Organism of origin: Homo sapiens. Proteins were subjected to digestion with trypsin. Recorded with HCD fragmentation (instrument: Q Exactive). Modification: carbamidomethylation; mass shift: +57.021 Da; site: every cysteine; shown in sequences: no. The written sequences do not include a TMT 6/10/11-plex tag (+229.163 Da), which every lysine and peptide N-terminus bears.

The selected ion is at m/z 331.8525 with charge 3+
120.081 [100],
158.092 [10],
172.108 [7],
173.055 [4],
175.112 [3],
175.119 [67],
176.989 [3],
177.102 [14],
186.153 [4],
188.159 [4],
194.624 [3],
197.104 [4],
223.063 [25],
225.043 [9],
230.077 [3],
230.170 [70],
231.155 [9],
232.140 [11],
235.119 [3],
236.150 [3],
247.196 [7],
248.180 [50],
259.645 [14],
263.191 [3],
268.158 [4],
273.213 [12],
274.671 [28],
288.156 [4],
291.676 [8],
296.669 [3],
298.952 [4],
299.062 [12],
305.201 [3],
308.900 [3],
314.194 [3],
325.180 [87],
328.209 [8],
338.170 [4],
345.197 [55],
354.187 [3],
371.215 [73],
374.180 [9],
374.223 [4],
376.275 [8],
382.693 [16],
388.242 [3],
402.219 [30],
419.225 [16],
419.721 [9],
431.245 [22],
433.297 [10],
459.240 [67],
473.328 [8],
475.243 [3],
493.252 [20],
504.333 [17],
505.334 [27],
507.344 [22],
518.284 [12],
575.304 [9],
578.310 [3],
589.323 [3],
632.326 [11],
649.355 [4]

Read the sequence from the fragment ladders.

Converting the precursor at m/z 331.8525 (3+) to neutral mass gives 992.536 Da.

y series from the C-terminal end, starting value H2O + H+ (19.018):
y1 175.119: +156.101 = R
y3 388.242: +213.123 = possibly G + R, or N + V (order not shown)
y? 649.355: +261.113 = possibly F + N (order not shown)
Last y -> MH+ (whole peptide): 344.19 = maybe D, after taking off the terminal +229.16

b ions: N-terminus first, starting mass one proton (1.007):
b1 345.197: +344.190 = maybe D, after taking off the terminal +229.16
b2 402.219: +57.022 = G
b3 459.240: +57.021 = G

b 459.240 plus y 388.242 differs from the neutral mass plus two protons by 147.07 = F

Combined: [gap 344.190]GGF[gap 213.123]R. These steps give only the mass of each gap.

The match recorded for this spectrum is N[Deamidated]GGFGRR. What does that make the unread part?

Gap 344.190 -> [TMT6plex]-N[Deamidated] (344.190)
Gap 213.123 -> GR (213.123)
The whole peptide comes to 992.535 Da, against 992.536 measured.

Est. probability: 99%
Peak identities: 175.119: y1, 388.242: y3, 194.624: y3++, 268.158: y4++, 296.669: y5++, 649.355: y6, 325.180: y6++, 345.197: b1, 402.219: b2, 459.240: b3, 158.092: y1-NH3, 314.194: y2-NH3, 371.215: y3-NH3, 518.284: y4-NH3, 259.645: y4-NH3++, 575.304: y5-NH3, 288.156: y5-NH3++, 632.326: y6-NH3, 374.223: a2, 431.245: a3, 120.081: immonium F, 230.170: intact tag